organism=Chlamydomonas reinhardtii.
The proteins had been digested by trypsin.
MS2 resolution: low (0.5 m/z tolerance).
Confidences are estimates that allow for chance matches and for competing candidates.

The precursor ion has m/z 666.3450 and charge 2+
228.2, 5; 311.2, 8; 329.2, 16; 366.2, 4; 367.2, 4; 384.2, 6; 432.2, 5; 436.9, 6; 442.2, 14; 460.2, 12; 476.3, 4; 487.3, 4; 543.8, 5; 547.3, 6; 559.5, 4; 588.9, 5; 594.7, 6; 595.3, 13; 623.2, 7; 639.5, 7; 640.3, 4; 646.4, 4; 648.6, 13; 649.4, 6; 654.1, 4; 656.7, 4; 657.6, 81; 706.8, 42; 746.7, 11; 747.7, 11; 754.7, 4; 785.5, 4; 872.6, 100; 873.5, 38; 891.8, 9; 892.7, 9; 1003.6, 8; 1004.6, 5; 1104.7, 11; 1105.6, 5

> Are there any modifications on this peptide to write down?
No, nothing to report.

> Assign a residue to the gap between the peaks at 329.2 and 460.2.
The separation is 131.0, consistent with methionine (M) at residue mass 131.0.

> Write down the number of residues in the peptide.
Its length is 12 residues.

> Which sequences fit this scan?
LNTMPEVAAMVR
Chance of being right: 99%

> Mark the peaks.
[(476.3, "y4"), (547.3, "y5"), (646.4, "y6"), (872.6, "y8"), (436.9, "y8^2"), (1003.6, "y9"), (1104.7, "y10"), (228.2, "b2"), (329.2, "b3"), (460.2, "b4"), (785.5, "b7"), (543.8, "y10-H2O^2"), (311.2, "b3-H2O"), (442.2, "b4-H2O"), (432.2, "a4"), (657.6, "prec-H2O^2"), (873.5, "y8 M+1"), (1004.6, "y9 M+1"), (1105.6, "y10 M+1")]

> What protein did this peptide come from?
Uncharacterized protein (CHLRE_12g515700v5, A0A2K3D3S9), residues 508 to 519.

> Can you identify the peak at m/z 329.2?
m/z 329.2 is b3: the first 3 residues (LNT), charge 1+.